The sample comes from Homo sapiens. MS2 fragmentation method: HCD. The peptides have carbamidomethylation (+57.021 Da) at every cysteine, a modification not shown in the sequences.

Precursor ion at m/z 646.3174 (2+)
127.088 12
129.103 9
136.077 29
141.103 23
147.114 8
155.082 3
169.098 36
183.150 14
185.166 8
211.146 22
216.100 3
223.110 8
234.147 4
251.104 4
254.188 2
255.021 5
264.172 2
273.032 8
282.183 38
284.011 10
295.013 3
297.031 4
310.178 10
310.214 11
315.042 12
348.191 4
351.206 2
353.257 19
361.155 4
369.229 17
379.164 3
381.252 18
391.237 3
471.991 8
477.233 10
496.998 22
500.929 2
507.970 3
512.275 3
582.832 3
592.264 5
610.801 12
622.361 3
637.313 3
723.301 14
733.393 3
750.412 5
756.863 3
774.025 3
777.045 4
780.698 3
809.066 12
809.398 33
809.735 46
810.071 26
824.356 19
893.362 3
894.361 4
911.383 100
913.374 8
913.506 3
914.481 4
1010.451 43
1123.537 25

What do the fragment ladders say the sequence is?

A precursor at m/z 646.3174 with charge 2+ means a neutral mass of 1290.620 Da.

y ladder, starting at 19.018 for water plus a proton, read from the C-terminus:
y1 147.114: +128.096 = K
y2 234.147: +87.033 = S
y3 348.191: +114.044 = N
y4 477.233: +129.042 = E
y5 592.264: +115.031 = D
y6 723.301: +131.037 = M
y7 824.356: +101.055 = T
y8 911.383: +87.027 = S
y9 1010.451: +99.068 = V
y10 1123.537: +113.086 = L/I
From the final y ion to the whole peptide (MH+): 168.09 = a mass that would fit A + P

Start at 1.007 (a proton) and follow the b series from the N-terminus:
b2 169.098: +168.091 = a mass that would fit A + P
b3 282.183: +113.085 = L/I
b4 381.252: +99.069 = V

These singly charged ions give only part of the sequence: [gap 168.091]LVSTMDENSK. Leu and Ile weigh the same, so both are written L.

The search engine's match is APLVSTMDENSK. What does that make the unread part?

168.091 = AP (calculated 168.090)
The peptide's calculated mass is 1290.613 Da.

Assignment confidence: confident
Fragment matches:
129.103,y1-H2O
141.103,a2
147.114,y1
169.098,b2
183.150,int(PL-CO)
211.146,int(PL)
234.147,y2
254.188,a3
264.172,b3-H2O
282.183,b3
310.214,int(PLV)
348.191,y3
353.257,a4
381.252,b4
477.233,y4
592.264,y5
610.801,y11 2+
637.313,prec-H2O 2+
723.301,y6
824.356,y7
894.361,y8-NH3
911.383,y8
1010.451,y9
1123.537,y10